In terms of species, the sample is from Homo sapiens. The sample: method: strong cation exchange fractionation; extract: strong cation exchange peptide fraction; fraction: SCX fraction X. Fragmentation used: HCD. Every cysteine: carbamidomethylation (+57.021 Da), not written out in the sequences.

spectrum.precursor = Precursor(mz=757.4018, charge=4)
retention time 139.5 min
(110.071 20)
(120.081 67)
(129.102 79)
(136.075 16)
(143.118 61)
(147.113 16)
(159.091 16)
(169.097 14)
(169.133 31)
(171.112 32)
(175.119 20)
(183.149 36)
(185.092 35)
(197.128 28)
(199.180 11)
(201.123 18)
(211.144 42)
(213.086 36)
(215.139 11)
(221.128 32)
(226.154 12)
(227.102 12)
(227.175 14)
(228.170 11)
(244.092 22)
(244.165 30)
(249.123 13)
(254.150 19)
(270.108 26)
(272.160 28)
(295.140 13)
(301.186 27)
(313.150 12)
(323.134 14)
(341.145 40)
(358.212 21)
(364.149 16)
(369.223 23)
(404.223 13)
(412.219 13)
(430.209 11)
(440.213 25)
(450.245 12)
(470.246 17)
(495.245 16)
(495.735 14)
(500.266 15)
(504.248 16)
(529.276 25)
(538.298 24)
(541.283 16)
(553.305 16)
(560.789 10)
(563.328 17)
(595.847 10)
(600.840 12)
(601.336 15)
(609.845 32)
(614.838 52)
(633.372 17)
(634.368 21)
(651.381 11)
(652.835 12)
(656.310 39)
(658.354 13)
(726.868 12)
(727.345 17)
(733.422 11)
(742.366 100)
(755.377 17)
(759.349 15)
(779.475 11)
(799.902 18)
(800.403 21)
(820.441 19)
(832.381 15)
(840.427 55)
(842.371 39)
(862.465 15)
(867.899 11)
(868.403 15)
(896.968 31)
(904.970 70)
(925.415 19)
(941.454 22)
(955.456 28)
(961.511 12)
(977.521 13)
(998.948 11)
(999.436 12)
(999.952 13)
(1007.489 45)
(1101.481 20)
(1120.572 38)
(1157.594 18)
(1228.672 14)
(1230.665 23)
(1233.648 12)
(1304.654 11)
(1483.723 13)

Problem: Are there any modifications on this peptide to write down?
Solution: Nope.

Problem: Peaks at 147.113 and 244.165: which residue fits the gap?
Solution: The interval measures 97.052 and matches proline (P), residue mass 97.053.

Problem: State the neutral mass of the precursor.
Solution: Taking the proton mass 1.00728 off the m/z and then multiplying by 4 gives 3025.578 Da.

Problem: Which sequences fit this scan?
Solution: PDGAVKPPTNKLPIFFFGTHETAFLGPK (prob. 90%)

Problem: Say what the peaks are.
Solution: 110.071 imm. H; 120.081 imm. F; 129.102 y1-18; 147.113 y1; 185.092 a2; 213.086 b2; 226.154 y2-18; 244.092 int(DGA); 244.165 y2; 270.108 b3; 301.186 y3; 313.150 a4; 323.134 b4-18; 341.145 b4; 358.212 y7-18^2; 412.219 a5; 440.213 b5; 500.266 y9^2; 538.298 int(PPTNK); 553.305 b11^2; 600.840 b12-18^2; 601.336 b12-17^2; 609.845 b12^2; 651.381 int(PPTNKL); 652.835 y12^2; 733.422 y7; 799.902 y14^2; 800.403 y14^2 isotope; 820.441 y22^3; 862.465 y8; 904.970 y16^2; 961.511 y17^2; 1157.594 y11; 1233.648 b23^2; 1304.654 y12

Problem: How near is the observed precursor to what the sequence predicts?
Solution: By calculation the m/z is 757.4089, which means an error of -9.4 ppm.